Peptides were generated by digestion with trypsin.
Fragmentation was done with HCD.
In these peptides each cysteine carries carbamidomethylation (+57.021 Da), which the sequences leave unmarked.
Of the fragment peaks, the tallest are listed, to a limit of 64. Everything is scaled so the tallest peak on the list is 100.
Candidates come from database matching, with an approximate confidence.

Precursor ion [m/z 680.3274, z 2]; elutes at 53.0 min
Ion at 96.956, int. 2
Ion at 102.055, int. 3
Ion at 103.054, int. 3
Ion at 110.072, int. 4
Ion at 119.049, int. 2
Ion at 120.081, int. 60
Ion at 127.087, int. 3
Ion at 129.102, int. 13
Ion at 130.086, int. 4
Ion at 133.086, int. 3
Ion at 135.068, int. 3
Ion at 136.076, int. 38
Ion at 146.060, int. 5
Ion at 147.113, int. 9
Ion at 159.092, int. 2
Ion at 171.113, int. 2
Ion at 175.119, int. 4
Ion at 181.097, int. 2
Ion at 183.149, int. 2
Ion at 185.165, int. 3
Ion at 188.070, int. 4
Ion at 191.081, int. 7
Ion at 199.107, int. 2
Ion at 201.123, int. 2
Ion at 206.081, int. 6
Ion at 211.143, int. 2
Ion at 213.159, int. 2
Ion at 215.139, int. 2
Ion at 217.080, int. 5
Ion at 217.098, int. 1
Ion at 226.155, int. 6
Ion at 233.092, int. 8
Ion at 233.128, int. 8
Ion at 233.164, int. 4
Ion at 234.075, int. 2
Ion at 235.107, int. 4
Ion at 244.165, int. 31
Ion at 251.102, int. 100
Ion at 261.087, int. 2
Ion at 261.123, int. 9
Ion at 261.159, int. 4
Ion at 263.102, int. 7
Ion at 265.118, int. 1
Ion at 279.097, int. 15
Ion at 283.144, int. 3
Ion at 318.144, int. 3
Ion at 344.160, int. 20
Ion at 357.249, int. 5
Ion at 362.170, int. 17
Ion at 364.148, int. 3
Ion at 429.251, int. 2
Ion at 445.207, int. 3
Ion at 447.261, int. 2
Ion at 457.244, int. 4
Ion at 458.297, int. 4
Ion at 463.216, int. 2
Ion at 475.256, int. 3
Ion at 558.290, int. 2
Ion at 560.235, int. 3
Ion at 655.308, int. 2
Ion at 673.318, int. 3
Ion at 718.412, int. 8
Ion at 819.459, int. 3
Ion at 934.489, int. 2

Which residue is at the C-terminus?
Lysine, K.

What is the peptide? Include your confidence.
DYFDTPYTLPK [0.99]

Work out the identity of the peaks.
147.113 y1 +K, 244.165 y2 +P, 357.249 y3 +L, 458.297 y4 +T, 718.412 y6 +PY, 819.459 y7 +T, 934.489 y8 +D, 279.097 b2 +DY, 129.102 y1-H2O, 130.086 y1-NH3, 226.155 y2-H2O, 261.087 b2-H2O, 251.102 a2, 171.113 int(TP-CO), 181.097 int(TP-H2O), 183.149 int(LP-CO), 199.107 int(TP), 211.143 int(LP), 215.139 int(TL), 217.080 int(DT), 233.128 int(PY-CO), 235.107 int(FD-CO), 261.123 int(PY), 263.102 int(FD), 265.118 int(YT), 344.160 int(TPY-H2O), 362.170 int(TPY), 364.148 int(FDT), 463.216 int(TPYT), 475.256 int(PYTL), 120.081 Imm-F, 136.076 Imm-Y

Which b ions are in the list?
b2.